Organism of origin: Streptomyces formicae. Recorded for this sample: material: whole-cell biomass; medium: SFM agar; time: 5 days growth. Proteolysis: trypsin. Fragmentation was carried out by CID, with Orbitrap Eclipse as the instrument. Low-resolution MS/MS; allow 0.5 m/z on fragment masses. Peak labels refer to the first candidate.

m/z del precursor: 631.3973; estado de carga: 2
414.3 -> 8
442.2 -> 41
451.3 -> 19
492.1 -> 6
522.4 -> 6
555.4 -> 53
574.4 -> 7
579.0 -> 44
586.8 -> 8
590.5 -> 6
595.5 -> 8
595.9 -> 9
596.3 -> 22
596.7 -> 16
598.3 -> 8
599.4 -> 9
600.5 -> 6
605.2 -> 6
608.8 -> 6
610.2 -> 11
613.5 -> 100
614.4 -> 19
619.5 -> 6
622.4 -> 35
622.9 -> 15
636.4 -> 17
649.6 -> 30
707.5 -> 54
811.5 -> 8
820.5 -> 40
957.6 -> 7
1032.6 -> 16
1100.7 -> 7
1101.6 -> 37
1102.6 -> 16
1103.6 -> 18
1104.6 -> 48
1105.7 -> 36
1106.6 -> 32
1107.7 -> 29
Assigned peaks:
- 451.3: y1 +K[TMTpro]
- 522.4: y2 +A
- 636.4: y4 +GG
- 707.5: y5 +A
- 820.5: y6 +I
- 442.2: b1 +[TMTpro]-H
- 555.4: b2 +I
- 811.5: b6
- 414.3: a1
- 598.3: a3
- 622.4: precursor-H2O^2+
First choice: [TMTpro]-HIAGGAK[TMTpro] (99%)
Formula: C44[13C]14H98N12[15N]4O14
Calculated monoisotopic mass: 1260.7800 Da
Explained intensity: 33%
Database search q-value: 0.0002
Observed mass: 1260.780 Da
Order taken from the database: none